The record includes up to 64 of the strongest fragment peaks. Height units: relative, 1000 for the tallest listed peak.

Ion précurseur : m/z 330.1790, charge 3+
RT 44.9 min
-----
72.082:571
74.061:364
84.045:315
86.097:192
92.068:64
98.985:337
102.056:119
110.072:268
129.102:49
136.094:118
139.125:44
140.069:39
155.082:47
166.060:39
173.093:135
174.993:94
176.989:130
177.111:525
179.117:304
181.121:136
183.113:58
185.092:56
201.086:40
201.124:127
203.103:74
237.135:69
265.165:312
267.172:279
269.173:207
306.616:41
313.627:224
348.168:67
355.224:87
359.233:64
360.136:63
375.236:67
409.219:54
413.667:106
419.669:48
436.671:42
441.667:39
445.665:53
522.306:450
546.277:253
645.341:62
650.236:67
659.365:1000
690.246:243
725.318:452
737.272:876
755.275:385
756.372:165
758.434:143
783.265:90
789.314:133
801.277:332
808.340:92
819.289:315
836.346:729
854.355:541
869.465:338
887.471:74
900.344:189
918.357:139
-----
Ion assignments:
- y5, 659.37
- imm V, 72.08
- y4, 522.31
- a1, 74.06
- y7-18, 869.47
- imm E-18, 84.05
- y3-18^2, 179.12
- imm H, 110.07
- imm L/I, 86.10
- y6, 758.43
- y2-18, 201.12
- imm E, 102.06
- a2, 203.10
- y7, 887.47
- y3, 375.24
Peptide call: TEVHFRSI (99%)
Mods: none | Elemental formula: C44H69N13O13 | Precursor mass error: +1.4 ppm | Intensity explained: 34% | Bonds covered: 5 of 7 | From protein: Bone morphogenetic protein 7 (BMP7, P18075) | Position in protein: 284-291 | Species: Homo sapiens | Precursor neutral mass: 987.515 Da | Stretches of unproven order: R6-I8

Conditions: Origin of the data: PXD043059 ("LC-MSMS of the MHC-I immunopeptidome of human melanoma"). The sample was sourced from Homo sapiens. Experimental condition: extract: MHC class I immunoprecipitated peptides. The spectra come from peptides that were not subjected to protease digestion. Instrument: orbitrap.